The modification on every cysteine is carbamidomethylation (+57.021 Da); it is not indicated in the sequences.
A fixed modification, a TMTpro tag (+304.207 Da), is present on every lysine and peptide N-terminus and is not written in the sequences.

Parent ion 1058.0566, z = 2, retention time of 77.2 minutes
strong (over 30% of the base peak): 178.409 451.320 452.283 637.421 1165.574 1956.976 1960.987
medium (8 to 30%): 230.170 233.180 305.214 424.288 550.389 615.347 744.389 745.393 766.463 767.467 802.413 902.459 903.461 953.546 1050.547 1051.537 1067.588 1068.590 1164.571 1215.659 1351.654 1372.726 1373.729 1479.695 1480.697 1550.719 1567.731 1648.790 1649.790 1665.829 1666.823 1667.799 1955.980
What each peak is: 305.214: tag ion, 424.288: a1, 451.320: y1, 452.283: b1, 550.389: y2, 615.347: b2, 637.421: y3, 744.389: b3, 766.463: y4, 902.459: b5
Call: FYEGTFNWESVK 99%
Error: +0.8 ppm
Intensity explained: 32%
From protein: Rho GTPase-activating protein 18 (ARHGAP18, Q8N392)
Residues: 384-395
Neutral mass: 2114.099 Da
Stretches of unproven order: G4-T5, F6-W8

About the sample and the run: organism=Homo sapiens. Cleaved with trypsin. The peptide ions were fragmented by HCD; the mass spectrometer was Orbitrap Fusion Lumos.